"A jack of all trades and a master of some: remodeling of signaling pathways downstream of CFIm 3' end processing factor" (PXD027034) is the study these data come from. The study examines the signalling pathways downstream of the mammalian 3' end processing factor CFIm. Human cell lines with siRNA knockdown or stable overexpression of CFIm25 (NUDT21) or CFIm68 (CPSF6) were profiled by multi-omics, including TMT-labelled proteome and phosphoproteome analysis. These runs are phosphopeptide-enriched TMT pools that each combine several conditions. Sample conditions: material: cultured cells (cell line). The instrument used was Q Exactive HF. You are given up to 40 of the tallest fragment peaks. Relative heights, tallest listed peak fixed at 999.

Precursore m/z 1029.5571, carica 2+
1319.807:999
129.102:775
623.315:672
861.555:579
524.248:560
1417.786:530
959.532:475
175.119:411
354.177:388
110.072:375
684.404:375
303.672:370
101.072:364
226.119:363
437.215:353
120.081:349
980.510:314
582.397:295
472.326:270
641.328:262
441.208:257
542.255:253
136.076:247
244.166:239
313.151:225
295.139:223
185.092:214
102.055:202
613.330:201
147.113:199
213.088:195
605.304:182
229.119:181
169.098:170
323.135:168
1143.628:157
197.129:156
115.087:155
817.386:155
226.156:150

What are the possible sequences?
SPQQTVPYVVPLS(ph)PKLPK
Est. probability: 99%

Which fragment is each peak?
ion	m/z
immonium Q	101.072
y1-H2O	129.102
immonium Y	136.076
y1	147.113
b2	185.092
internal VP	197.129
internal PQ	226.119
y2-H2O	226.156
y2	244.166
b3-H2O	295.139
b3	313.151
internal PQQ	354.177
b4	441.208
b5-H2O	524.248
b5	542.255
y5	582.397
a6	613.330
b6-H2O	623.315
b6	641.328
y8-H3PO4	861.555
y8	959.532
y12-H3PO4	1319.807
y12	1417.786

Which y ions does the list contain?
y1, y2, y5, y8 and y12.

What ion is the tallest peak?
The peak at m/z 1319.807 is y12-H3PO4: the last 12 residues (PYVVPLSPKLPK), charge 1+ after loss of phosphoric acid.